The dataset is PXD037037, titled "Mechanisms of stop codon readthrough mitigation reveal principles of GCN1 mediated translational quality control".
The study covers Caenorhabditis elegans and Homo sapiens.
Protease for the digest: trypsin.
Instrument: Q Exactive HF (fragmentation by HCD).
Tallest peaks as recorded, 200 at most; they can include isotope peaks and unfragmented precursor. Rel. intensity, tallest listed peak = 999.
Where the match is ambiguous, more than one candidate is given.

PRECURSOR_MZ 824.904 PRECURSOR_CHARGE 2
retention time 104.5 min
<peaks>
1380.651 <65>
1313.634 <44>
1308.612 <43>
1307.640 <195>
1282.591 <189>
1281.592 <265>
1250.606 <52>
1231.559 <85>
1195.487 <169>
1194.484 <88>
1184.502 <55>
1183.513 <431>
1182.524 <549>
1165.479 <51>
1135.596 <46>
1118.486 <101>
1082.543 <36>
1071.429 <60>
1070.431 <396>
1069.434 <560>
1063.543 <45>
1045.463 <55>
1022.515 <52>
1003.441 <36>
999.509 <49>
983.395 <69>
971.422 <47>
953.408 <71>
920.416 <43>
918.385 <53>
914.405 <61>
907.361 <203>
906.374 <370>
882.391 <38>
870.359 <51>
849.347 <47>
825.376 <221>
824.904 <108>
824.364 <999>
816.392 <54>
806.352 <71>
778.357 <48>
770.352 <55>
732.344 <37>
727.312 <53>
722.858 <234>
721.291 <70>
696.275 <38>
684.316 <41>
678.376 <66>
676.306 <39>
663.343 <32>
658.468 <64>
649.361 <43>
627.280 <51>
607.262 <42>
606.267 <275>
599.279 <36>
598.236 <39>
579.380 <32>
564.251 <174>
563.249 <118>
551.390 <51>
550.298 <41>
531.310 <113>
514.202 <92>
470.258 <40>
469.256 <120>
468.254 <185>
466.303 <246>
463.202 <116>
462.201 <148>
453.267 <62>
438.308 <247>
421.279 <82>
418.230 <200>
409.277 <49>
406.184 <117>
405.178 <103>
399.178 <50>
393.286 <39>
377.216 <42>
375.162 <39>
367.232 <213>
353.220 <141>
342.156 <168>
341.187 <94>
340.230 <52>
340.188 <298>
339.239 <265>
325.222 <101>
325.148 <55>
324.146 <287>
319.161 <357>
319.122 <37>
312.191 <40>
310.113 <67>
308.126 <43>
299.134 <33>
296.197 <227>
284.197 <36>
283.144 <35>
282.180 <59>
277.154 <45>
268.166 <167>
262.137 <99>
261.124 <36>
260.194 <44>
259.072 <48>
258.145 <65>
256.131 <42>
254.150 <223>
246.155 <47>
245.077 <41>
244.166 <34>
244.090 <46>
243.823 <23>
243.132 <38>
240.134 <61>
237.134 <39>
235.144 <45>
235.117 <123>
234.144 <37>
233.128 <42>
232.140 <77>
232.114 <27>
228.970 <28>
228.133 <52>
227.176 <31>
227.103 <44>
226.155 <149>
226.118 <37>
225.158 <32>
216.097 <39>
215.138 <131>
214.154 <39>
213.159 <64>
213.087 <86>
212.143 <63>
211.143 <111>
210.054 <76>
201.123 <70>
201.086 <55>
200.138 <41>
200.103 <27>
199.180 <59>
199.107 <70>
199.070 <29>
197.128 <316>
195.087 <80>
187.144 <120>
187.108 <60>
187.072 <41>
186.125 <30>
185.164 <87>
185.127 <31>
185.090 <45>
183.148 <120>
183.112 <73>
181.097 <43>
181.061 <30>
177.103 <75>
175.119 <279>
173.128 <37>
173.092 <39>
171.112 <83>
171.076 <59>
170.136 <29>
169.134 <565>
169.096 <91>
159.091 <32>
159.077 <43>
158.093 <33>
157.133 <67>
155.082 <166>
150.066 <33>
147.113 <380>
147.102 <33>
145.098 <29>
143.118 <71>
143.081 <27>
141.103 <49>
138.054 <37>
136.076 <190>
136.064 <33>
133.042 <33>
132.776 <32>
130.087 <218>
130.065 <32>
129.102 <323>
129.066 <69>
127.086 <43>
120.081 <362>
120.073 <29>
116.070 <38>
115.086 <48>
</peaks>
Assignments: {"120.08": "Imm-F", "129.10": "y1-H2O", "130.09": "y1-NH3", "147.11": "y1", "177.10": "a2", "262.14": "y2", "310.11": "int. HGD", "319.16": "y3", "324.15": "b3-H2O", "325.15": "b3-H2O iso1", "342.16": "b3", "399.18": "b4", "418.23": "y4", "514.20": "b5", "531.31": "y5", "627.28": "b6", "678.38": "y6", "722.86": "y13 2+", "816.39": "prec-NH3 2+", "824.90": "prec 2+", "870.36": "b8", "953.41": "b9-H2O", "971.42": "b9", "1022.52": "y9", "1118.49": "b10", "1135.60": "y10", "1231.56": "b11", "1250.61": "y11", "1307.64": "y12", "1313.63": "b12-NH3"}
Putative peptide: GFHGDLNETFLVGDK
How sure: 99%
Alternatives: none found
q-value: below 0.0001 | Stretches of unproven order: G1-F2, N7-E8